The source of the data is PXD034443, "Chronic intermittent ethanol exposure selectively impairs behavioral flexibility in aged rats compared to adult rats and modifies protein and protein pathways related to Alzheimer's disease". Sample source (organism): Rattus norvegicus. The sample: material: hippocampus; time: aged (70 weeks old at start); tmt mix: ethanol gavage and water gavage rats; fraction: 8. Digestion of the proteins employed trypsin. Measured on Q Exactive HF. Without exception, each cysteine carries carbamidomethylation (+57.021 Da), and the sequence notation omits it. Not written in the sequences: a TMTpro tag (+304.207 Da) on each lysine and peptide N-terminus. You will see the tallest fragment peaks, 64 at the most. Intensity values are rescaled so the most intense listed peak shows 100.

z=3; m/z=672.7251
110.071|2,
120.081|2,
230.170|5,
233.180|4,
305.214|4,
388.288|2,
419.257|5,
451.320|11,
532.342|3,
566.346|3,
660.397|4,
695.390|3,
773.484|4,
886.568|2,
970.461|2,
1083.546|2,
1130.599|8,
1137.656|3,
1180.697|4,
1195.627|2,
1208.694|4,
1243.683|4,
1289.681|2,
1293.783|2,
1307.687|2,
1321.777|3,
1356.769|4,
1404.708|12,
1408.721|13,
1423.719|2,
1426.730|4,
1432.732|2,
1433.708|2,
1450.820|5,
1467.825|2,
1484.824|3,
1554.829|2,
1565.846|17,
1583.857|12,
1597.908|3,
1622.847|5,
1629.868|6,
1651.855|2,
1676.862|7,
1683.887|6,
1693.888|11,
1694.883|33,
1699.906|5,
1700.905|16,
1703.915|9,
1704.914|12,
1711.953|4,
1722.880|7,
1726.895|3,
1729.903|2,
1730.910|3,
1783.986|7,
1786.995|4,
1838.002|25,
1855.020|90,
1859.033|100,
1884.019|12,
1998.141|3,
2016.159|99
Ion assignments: none made
Peptide: unidentified
Measured neutral mass: 2015.153 Da